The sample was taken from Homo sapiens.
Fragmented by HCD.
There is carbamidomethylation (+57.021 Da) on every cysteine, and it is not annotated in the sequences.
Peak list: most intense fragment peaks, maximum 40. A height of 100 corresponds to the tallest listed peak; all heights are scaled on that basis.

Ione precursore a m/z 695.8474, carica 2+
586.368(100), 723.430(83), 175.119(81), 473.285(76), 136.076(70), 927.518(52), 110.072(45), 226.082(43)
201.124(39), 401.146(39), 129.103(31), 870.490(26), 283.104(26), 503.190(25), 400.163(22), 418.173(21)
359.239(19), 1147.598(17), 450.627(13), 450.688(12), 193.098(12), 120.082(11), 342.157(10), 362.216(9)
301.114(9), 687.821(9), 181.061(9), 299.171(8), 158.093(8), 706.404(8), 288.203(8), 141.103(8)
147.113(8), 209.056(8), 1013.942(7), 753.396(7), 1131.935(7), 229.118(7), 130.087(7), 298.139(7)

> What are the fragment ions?
175.119 y1 +R, 288.203 y2 +I, 359.239 y3 +A, 473.285 y4 +N, 586.368 y5 +L, 723.430 y6 +H, 362.216 y6^2+, 870.490 y7 +F, 927.518 y8 +G, 1147.598 y10 +GY, 301.114 b3 +ENG, 158.093 y1-NH3, 706.404 y6-NH3, 226.082 b2-H2O, 283.104 b3-H2O, 503.190 b5-H2O, 299.171 internal LNA, 342.157 internal GFH, 110.072 imm(H), 120.082 imm(F), 136.076 imm(Y)

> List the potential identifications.
ENGYGFHLNAIR - 99%

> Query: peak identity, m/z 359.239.
The annotation at m/z 359.239 is y3, which stands for the last 3 residues (AIR), charge 1+.

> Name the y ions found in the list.
y1, y2, y3, y4, y5, y6, y7, y8 and y10.

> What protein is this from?
Na(+)/H(+) exchange regulatory cofactor NHE-RF3 (PDZK1, Q5T2W1), residues 385 to 396; number of other genes with the same peptide: 1.